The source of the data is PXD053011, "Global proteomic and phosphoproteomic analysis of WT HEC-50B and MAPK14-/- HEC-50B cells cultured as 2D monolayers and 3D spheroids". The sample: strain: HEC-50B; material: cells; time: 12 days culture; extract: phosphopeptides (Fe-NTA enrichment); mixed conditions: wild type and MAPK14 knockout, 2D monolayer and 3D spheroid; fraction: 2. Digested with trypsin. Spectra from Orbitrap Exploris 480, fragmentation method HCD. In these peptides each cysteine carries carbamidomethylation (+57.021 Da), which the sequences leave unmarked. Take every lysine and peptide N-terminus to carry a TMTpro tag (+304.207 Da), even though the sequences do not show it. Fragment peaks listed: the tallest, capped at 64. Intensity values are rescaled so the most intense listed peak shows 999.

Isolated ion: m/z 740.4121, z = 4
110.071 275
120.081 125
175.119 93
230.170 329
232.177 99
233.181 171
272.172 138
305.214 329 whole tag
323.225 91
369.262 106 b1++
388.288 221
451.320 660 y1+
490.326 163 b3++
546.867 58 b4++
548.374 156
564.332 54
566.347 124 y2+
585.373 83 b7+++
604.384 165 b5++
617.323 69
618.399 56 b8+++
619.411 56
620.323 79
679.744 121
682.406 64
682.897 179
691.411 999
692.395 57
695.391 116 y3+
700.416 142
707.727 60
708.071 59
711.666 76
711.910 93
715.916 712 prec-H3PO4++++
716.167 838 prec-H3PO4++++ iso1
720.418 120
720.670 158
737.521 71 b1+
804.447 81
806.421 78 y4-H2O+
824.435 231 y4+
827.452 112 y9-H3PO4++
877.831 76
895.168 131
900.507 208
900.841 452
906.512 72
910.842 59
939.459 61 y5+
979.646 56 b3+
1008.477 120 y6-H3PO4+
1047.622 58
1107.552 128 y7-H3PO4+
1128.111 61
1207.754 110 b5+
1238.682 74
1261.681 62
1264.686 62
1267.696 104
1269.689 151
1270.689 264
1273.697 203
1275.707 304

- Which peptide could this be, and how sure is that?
  KIEIDNKVS(ph)DEEDK (0.99)

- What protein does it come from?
  Centromere protein C (CENPC, Q03188), residues 217 to 230.